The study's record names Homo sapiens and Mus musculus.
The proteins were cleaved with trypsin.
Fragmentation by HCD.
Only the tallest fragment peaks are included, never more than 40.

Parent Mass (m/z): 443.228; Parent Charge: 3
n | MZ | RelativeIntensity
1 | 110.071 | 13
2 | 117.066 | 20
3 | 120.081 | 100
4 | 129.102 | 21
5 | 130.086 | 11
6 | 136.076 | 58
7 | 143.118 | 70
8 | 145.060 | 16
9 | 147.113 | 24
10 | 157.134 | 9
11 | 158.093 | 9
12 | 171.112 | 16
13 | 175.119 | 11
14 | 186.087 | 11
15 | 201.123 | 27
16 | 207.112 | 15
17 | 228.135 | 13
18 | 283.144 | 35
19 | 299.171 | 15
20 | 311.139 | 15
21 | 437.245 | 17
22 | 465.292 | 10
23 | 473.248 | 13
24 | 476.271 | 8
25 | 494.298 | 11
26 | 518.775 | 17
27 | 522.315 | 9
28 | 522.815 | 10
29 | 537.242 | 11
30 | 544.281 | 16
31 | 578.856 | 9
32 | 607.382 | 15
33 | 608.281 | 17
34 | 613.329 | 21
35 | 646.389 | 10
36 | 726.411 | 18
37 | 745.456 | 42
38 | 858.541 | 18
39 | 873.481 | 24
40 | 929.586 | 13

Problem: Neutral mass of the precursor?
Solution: 1326.662 Da, from (m/z − 1.00728) × 3.

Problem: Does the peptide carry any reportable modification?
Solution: No.

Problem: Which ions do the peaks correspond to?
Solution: y1 +K = 147.113; y4 +ESL = 476.271; y5 +H = 613.329; y6 +L = 726.411; y7 +F = 873.481; y7++ = 437.245; y8++ +Y = 518.775; b2 +GS = 145.060; y1-H2O = 129.102; y1-NH3 = 130.086; a2 = 117.066; internal-SL = 201.123; internal-FY-CO = 283.144; internal-FY = 311.139; imm. H = 110.071; imm. F = 120.081; imm. Y = 136.076

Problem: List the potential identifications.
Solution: GSFYFLHESLK
Certainty: high, 99%

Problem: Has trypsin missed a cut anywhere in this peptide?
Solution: There are none.